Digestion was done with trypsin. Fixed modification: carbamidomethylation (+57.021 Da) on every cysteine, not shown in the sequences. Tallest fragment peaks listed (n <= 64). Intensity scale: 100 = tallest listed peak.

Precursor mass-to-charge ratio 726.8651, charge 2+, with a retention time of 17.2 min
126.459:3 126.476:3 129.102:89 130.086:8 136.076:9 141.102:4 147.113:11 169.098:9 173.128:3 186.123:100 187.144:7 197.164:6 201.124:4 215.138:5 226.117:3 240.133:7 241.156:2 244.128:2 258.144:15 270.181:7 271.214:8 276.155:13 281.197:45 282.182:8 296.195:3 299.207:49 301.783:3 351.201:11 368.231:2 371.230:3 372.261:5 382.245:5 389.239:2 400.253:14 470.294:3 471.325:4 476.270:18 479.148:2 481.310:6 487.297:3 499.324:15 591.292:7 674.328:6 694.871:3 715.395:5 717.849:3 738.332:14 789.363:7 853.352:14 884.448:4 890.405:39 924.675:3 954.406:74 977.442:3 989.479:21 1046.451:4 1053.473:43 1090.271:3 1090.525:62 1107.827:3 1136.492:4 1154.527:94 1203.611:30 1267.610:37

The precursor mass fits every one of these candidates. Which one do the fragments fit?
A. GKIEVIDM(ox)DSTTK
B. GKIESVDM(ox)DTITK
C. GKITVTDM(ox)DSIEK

C, GKITVTDM(ox)DSIEK.

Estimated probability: 0.99
What each peak is:
mz,ion
147.113,y1
276.155,y2
389.239,y3
476.270,y4
591.292,y5
738.332,y6
853.352,y7
954.406,y8
1053.473,y9
1154.527,y10
1267.610,y11
186.123,b2
299.207,b3
400.253,b4
499.324,b5
715.395,b7
129.102,y1-H2O
130.086,y1-NH3
258.144,y2-H2O
371.230,y3-H2O
789.363,y7-CH4SO
890.405,y8-CH4SO
989.479,y9-CH4SO
1090.525,y10-CH4SO
1203.611,y11-CH4SO
169.098,b2-NH3
281.197,b3-H2O
282.182,b3-NH3
382.245,b4-H2O
481.310,b5-H2O
271.214,a3
372.261,a4
471.325,a5
717.849,precursor-H2O++
173.128,int(TV-CO)
187.144,int(IT-CO)
201.124,int(TV)
215.138,int(IT)